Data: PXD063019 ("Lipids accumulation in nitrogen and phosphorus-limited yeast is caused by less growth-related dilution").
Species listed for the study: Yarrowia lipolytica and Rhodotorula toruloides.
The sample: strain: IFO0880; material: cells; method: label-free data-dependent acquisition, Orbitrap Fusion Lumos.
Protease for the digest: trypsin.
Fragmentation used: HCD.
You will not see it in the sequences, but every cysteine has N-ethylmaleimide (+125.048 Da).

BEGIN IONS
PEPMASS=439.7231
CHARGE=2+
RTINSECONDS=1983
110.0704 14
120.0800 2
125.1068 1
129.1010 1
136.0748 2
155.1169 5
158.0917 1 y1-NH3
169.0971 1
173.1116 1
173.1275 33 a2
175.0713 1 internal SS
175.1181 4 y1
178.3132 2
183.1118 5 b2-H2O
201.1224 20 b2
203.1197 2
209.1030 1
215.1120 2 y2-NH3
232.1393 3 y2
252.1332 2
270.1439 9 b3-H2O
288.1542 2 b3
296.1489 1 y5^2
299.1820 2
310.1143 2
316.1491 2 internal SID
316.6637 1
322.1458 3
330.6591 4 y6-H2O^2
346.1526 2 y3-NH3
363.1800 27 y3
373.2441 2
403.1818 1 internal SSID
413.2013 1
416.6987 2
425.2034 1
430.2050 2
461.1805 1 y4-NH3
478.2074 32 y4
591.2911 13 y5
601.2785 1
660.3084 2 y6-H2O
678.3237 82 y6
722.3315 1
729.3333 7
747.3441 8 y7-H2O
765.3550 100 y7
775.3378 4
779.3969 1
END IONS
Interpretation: ISSIDMGR
Estimated confidence: high
Other possibilities: none close
Modified residues: none
Mass error: -1.3 ppm
Bonds covered: 7 of 7
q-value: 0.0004
Neutral mass: 877.432 Da